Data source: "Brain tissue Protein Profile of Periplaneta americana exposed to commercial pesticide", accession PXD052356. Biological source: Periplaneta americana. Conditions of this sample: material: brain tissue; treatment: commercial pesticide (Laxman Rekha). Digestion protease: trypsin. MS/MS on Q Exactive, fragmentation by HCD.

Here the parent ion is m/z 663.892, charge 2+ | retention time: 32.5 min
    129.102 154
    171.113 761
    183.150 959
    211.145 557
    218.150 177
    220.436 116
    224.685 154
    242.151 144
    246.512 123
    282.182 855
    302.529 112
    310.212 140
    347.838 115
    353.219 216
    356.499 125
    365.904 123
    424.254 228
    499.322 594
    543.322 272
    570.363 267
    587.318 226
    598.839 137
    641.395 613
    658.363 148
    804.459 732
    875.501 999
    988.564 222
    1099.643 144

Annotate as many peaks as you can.
129.102 y1-H2O
171.113 b2
183.150 PL-CO internal
211.145 PL internal
218.150 y2
242.151 b3
282.182 APL internal
353.219 AAPL internal
499.322 y5
543.322 y11(2+)
570.363 y6
587.318 PLAYAA internal
641.395 y7
804.459 y8
875.501 y9
988.564 y10

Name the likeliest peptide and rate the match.
VAAPLAYAAPAIAK
Est. probability: 0.99